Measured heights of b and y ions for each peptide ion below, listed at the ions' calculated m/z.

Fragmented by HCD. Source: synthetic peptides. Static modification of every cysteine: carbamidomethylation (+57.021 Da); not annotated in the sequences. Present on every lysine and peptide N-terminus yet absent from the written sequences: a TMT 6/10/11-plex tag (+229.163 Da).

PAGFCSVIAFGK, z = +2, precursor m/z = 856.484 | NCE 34
  327.223	7 = b1
  376.276	40 = y1
  398.260	54 = b2
  433.297	74 = y2
  455.282	51 = b3
  580.366	66 = y3
  602.350	39 = b4
  651.403	89 = y4
  762.381	41 = b5
  764.487	54 = y5
  849.413	88 = b6
  863.555	17 = y6
  948.481	100 = b7
  950.587	23 = y7
  1061.565	76 = b8
  1110.618	21 = y8
  1132.602	61 = b9
  1257.686	9 = y9
  1279.671	23 = b10
  1314.708	20 = y10
  1336.692	7 = b11
  1385.745	9 = y11

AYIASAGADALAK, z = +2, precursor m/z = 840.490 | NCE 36
  301.207	64 = b1
  376.276	57 = y1
  447.313	47 = y2
  464.271	100 = b2
  560.397	20 = y3
  577.355	68 = b3
  631.434	70 = y4
  648.392	55 = b4
  735.424	35 = b5
  746.461	18 = y5
  806.461	20 = b6
  817.498	10 = y6
  863.482	15 = b7
  874.520	34 = y7
  934.520	10 = b8
  945.557	22 = y8
  1032.589	35 = y9
  1049.547	40 = b9
  1103.626	44 = y10
  1120.584	20 = b10
  1216.710	17 = y11
  1233.668	14 = b11
  1304.705	8 = b12
  1379.773	15 = y12

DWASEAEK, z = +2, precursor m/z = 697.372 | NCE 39
  345.197	100 = b1
  376.276	48 = y1
  505.318	16 = y2
  531.276	31 = b2
  576.355	26 = y3
  602.314	25 = b3
  689.346	15 = b4
  705.398	9 = y4
  792.430	19 = y5
  818.388	20 = b5
  863.467	14 = y6
  889.425	11 = b6
  1018.468	9 = b7
  1049.547	12 = y7

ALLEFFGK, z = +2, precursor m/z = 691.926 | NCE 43
  301.207	100 = b1
  376.276	30 = y1
  414.291	85 = b2
  433.297	46 = y2
  527.375	43 = b3
  580.366	36 = y3
  656.418	62 = b4
  727.434	35 = y4
  803.486	24 = b5
  856.477	20 = y5
  950.555	8 = b6
  969.561	13 = y6
  1082.645	7 = y7

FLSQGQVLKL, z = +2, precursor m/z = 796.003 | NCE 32
  377.239	54 = b1
  489.360	34 = y2
  490.323	43 = b2
  577.355	27 = b3
  602.444	28 = y3
  701.512	16 = y4
  705.413	22 = b4
  730.456	100 = b9^2
  762.435	9 = b5
  829.571	7 = y5
  886.592	31 = y6
  890.493	20 = b6
  989.562	21 = b7
  1014.651	13 = y7
  1101.683	39 = y8
  1102.646	32 = b8
  1214.767	22 = y9

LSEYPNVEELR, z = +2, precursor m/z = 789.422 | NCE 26
  175.119	44 = y1
  288.203	100 = y2
  343.254	63 = b1
  417.246	29 = y3
  430.286	17 = b2
  546.288	7 = y4
  559.329	58 = b3
  645.357	5 = y5
  722.392	72 = b4
  759.400	5 = y6
  856.452	49 = y7
  933.488	18 = b6
  1019.516	43 = y8
  1032.556	21 = b7
  1148.558	15 = y9
  1161.599	29 = b8
  1235.590	65 = y10
  1290.641	57 = b9
  1403.726	24 = b10

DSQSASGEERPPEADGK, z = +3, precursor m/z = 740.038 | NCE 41
  345.197	48 = b1
  423.232	7 = y6^2
  432.229	9 = b2
  433.297	100 = y2
  471.758	50 = y7^2
  548.324	11 = y3
  549.809	29 = y8^2
  560.288	16 = b3
  614.330	34 = y9^2
  619.361	23 = y4
  638.802	48 = b10^2
  647.320	30 = b4
  718.357	29 = b5
  748.404	5 = y5
  750.878	7 = y12^2
  786.397	9 = y13^2
  800.376	16 = b13^2
  805.389	18 = b6
  829.913	16 = y14^2
  845.457	36 = y6
  862.410	9 = b7
  893.408	66 = b15^2
  937.458	41 = y16^2
  942.509	66 = y7
  991.453	30 = b8
  1120.496	20 = b9